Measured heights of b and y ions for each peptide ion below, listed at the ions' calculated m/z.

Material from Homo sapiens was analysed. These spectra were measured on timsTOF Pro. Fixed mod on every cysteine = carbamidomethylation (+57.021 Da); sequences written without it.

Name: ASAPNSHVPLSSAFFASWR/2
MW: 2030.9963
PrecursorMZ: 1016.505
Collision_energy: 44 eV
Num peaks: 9
519.267 999 y4
528.241 492 b6
665.300 968 b7
764.369 289 b8
884.441 359 y7
1058.505 320 y9
1148.569 507 b12
1268.642 968 y11
1367.711 578 y12

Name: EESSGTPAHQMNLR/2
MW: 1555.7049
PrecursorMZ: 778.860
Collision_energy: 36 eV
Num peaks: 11
490.178 297 b5
533.286 770 y4
591.226 557 b6
661.345 343 y5
798.404 770 y6
869.441 175 y7
896.374 442 b9
966.494 999 y8
1024.433 534 b10
1067.542 846 y9
1382.600 442 b13

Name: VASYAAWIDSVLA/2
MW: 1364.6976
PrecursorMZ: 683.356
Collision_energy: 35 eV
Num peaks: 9
492.245 326 b5
504.266 527 y5
563.282 999 b6
617.350 244 y6
749.362 483 b7
862.446 310 b8
977.473 418 b9
1064.505 136 b10
1163.573 239 b11

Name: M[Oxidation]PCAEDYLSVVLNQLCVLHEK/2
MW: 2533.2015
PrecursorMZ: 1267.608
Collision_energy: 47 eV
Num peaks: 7
605.206 914 b5
720.233 999 b6
785.397 584 y6
883.296 565 b7
996.380 481 b8
1083.412 622 b9
1253.667 519 y10

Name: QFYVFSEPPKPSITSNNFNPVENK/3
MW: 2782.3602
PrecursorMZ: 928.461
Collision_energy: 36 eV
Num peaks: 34
261.156 299 y2
276.134 523 b2
390.198 378 y3
439.198 873 b3
538.262 546 y9^2+
538.266 700 b4
581.778 481 y10^2+
586.320 187 y5
632.302 560 y11^2+
685.334 453 b5
700.362 471 y6
772.366 663 b6
780.886 621 y14^2+
811.417 397 b14^2+
847.431 360 y7
854.933 514 b15^2+
901.409 299 b7
911.954 565 b16^2+
941.987 999 y17^2+
968.976 411 b17^2+
998.462 98 b8
1006.508 388 y18^2+
1042.510 322 b18^2+
1050.024 388 y19^2+
1075.517 285 y9
1123.558 681 y20^2+
1162.549 224 y10
1173.092 383 y21^2+
1197.592 448 b21^2+
1254.624 364 y22^2+
1262.113 303 b22^2+
1263.596 411 y11
1320.662 131 b11
1328.158 84 y23^2+

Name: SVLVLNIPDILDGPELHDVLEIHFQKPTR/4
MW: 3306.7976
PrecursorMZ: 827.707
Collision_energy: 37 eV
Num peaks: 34
300.192 649 b3
373.219 598 y3
399.260 551 b4
457.254 667 y7^2+
501.314 718 y4
512.344 383 b5
513.796 452 y8^2+
578.317 478 y9^2+
626.387 682 b6
629.373 306 y5
684.393 175 y11^2+
739.471 346 b7
776.441 284 y6
810.436 357 y13^2+
866.978 419 y14^2+
913.500 335 y7
913.507 211 b17^2+
931.500 270 y15^2+
951.551 255 b9
980.026 237 y16^2+
1008.537 594 y17^2+
1026.584 266 y8
1066.050 999 y18^2+
1122.592 635 y19^2+
1141.618 139 b21^2+
1155.627 518 y9
1177.719 80 b11
1179.134 255 y20^2+
1236.648 328 y21^2+
1268.711 80 y10
1285.174 335 y22^2+
1341.716 346 y23^2+
1367.779 222 y11
1482.806 179 y12

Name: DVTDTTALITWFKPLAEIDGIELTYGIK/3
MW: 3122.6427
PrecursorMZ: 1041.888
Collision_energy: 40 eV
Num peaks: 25
431.177 478 b4
532.225 671 b5
581.329 585 y5
633.273 500 b6
694.413 442 y6
816.448 735 y15^2+
817.394 185 b8
823.456 685 y7
880.496 478 y16^2+
930.478 549 b9
936.540 571 y8
951.996 492 b17^2+
954.030 264 y17^2+
993.562 407 y9
1008.538 671 b18^2+
1031.526 200 b10
1047.069 485 y18^2+
1066.052 749 b19^2+
1097.593 963 y19^2+
1108.589 421 y10
1154.135 749 y20^2+
1210.677 999 y21^2+
1221.672 742 y11
1296.720 385 y23^2+
1347.244 671 y24^2+

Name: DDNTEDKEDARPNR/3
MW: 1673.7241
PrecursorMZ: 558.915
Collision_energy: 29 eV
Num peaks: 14
231.061 394 b2
345.104 378 b3
386.215 300 y3
429.215 391 y7^2+
446.152 347 b4
493.262 164 y8^2+
550.776 403 y9^2+
613.353 274 y5
615.297 334 y10^2+
665.821 999 y11^2+
722.842 526 y12^2+
947.359 280 b8
985.517 32 y8
1062.386 32 b9